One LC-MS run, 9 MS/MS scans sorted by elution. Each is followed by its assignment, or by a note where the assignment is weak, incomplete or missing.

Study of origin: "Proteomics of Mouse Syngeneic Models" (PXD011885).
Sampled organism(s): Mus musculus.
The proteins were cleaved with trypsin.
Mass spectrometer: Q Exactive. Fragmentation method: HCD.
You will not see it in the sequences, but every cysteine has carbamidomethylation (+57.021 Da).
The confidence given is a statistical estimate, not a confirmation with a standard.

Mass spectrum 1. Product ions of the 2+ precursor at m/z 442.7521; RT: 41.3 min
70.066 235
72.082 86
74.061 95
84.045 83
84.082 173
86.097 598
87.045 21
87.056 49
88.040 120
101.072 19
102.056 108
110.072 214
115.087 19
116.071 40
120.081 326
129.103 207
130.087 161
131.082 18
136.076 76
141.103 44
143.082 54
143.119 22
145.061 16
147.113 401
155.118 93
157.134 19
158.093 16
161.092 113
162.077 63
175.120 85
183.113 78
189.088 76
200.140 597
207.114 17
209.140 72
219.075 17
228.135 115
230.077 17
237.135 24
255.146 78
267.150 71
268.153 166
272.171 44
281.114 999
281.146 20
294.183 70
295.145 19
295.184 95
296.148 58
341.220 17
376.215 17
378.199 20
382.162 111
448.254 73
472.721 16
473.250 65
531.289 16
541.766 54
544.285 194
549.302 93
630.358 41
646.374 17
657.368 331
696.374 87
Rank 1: NILASNPR (high, 98%)
Peaks accounted for: 70.066 (Imm-P) | 86.097 (Imm-L/I) | 87.056 (a1) | 158.093 (y1-NH3) | 175.120 (y1) | 200.140 (a2) | 228.135 (b2) | 255.146 (y2-NH3) | 272.171 (y2) | 341.220 (b3) | 473.250 (y4) | 544.285 (y5) | 657.368 (y6)

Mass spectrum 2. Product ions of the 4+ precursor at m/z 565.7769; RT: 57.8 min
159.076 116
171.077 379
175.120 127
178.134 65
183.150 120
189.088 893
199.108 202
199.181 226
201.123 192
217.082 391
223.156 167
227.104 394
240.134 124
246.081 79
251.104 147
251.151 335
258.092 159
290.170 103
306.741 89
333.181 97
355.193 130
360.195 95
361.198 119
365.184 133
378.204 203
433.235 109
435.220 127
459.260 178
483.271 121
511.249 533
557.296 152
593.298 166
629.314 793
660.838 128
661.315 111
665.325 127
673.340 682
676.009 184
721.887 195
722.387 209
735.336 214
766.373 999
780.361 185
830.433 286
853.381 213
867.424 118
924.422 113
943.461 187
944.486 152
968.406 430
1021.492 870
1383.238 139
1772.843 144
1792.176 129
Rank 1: SEGTPEKPLYHPCVCTGSIK (fairly high, 90%)
Peaks accounted for: 159.076 (int GT) | 189.088 (a2) | 199.108 (int TP) | 201.123 (int SI) | 217.082 (b2) | 227.104 (int PE) | 258.092 (int PC) | 511.249 (y9++) | 629.314 (y16+++) | 661.315 (y11++) | 665.325 (y6) | 766.373 (y13++) | 830.433 (y14++) | 924.422 (y8) | 943.461 (y16++) | 1021.492 (y9)
Another precursor seems to contribute: YDEMVESMK/2 at m/z 566.24, with 365.184 (y3) | 593.298 (y5) | 853.381 (y7) | 968.406 (y8)

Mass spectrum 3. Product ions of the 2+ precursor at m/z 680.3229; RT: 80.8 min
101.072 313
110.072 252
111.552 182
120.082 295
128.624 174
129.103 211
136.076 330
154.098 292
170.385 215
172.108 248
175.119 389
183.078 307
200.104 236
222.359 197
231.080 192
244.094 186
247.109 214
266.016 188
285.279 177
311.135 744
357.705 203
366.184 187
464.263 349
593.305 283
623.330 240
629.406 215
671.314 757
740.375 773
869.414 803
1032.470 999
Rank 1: QAQYEFEFAAR (high, 99%)
Peaks accounted for: 101.072 (a1) | 120.082 (Imm-F) | 136.076 (Imm-Y) | 172.108 (a2) | 175.119 (y1) | 183.078 (b2-NH3) | 200.104 (b2) | 311.135 (b3-NH3) | 464.263 (y4) | 593.305 (y5) | 671.314 (parent-H2O++) | 740.375 (y6) | 869.414 (y7) | 1032.470 (y8)

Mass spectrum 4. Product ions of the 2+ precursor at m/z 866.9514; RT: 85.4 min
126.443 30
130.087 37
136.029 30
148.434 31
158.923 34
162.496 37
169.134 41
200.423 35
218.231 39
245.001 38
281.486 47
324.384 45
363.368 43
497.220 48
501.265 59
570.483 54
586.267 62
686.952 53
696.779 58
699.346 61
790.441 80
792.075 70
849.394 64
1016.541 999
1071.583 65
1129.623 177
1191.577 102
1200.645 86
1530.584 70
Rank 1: GTMATAALPESGSSLALR (low, 60%) or none of these (low, 40%)
Peaks accounted for: 586.267 (b7-H2O) | 699.346 (b8-H2O) | 790.441 (y8) | 1016.541 (y10) | 1129.623 (y11) | 1200.645 (y12)

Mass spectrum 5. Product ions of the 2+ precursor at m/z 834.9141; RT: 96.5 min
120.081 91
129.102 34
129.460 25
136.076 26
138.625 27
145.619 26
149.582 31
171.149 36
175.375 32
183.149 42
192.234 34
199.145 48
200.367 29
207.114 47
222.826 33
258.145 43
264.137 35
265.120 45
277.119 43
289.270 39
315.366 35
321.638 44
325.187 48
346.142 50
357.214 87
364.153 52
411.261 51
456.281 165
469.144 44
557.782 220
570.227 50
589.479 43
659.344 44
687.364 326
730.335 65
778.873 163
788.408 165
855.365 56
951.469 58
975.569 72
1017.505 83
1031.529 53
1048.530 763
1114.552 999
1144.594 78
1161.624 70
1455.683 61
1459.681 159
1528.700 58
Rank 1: GSSFELPYTPSLENK (fairly high, 90%)
Peaks accounted for: 120.081 (Imm-F) | 129.102 (y1-H2O) | 136.076 (Imm-Y) | 687.364 (y6) | 788.408 (y7) | 951.469 (y8) | 1048.530 (y9) | 1144.594 (y10-NH3) | 1161.624 (y10)

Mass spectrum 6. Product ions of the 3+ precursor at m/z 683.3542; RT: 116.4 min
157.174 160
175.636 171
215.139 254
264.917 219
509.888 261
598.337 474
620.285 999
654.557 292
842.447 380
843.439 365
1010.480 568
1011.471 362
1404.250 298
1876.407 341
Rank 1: THFVLPFPVNYIGECVR (fairly high, 90%)
Peaks accounted for: 598.337 (b5) | 620.285 (y5) | 842.447 (b7) | 1010.480 (y8)

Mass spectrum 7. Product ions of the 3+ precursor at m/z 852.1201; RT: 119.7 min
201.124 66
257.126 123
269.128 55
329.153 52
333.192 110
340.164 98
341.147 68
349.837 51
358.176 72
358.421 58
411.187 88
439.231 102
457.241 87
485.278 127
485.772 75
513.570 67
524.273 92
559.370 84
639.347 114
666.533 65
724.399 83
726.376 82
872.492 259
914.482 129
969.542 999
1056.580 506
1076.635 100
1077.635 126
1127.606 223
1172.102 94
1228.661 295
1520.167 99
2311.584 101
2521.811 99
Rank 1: AGQTVTVWAANAGVTASPPTDLIWK (fairly high, 90%)
Peaks accounted for: 201.124 (int TV) | 257.126 (b3) | 333.192 (y2) | 340.164 (b4-H2O) | 341.147 (b4-NH3) | 358.176 (b4) | 411.187 (int PPTD) | 439.231 (b5-H2O) | 457.241 (b5) | 485.278 (y8++) | 524.273 (int PPTDL) | 559.370 (y4) | 639.347 (b7-H2O) | 872.492 (y7) | 914.482 (b9) | 969.542 (y8) | 1056.580 (y9) | 1127.606 (y10) | 1228.661 (y11)

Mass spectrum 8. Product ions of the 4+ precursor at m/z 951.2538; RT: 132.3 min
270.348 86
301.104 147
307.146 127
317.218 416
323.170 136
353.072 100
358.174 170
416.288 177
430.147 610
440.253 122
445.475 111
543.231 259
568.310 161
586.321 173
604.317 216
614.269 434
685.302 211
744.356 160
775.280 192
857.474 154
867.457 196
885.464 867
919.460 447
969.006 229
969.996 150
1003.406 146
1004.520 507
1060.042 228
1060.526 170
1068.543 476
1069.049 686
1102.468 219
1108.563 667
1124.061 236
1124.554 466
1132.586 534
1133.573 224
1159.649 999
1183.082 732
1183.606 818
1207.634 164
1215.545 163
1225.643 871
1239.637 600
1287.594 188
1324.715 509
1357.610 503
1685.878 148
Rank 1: IGTSGGIGLEPGSVVITQQAVNECFKPEFEQIVLGK (fairly high, 90%)
Peaks accounted for: 317.218 (y3) | 358.174 (int TQQ) | 416.288 (y4) | 440.253 (int PGSVV) | 568.310 (b7-H2O) | 586.321 (b7) | 744.356 (int PEFEQI) | 857.474 (a10) | 867.457 (b10-H2O) | 885.464 (b10) | 919.460 (y15++) | 969.006 (y16++) | 1004.520 (y17++) | 1060.042 (y18-NH3++) | 1068.543 (y18++) | 1069.049 (y18++ isotope) | 1108.563 (b13-H2O) | 1124.061 (y19-NH3++) | 1124.554 (y19-NH3++ isotope) | 1132.586 (y19++) | 1159.649 (y10) | 1183.082 (y20++) | 1207.634 (b14-H2O) | 1225.643 (b14) | 1239.637 (y21++) | 1324.715 (b15)

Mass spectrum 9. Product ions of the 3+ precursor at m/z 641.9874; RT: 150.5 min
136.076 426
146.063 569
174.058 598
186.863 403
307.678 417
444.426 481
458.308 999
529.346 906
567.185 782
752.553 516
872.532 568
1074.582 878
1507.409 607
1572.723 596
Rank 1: (ac)-MDDYAVLSDTELAAVLR (fairly high, 90%)
Peaks accounted for: 136.076 (Imm-Y) | 146.063 (a1) | 174.058 (b1) | 458.308 (y4) | 529.346 (y5) | 567.185 (b4) | 872.532 (y8) | 1074.582 (y10)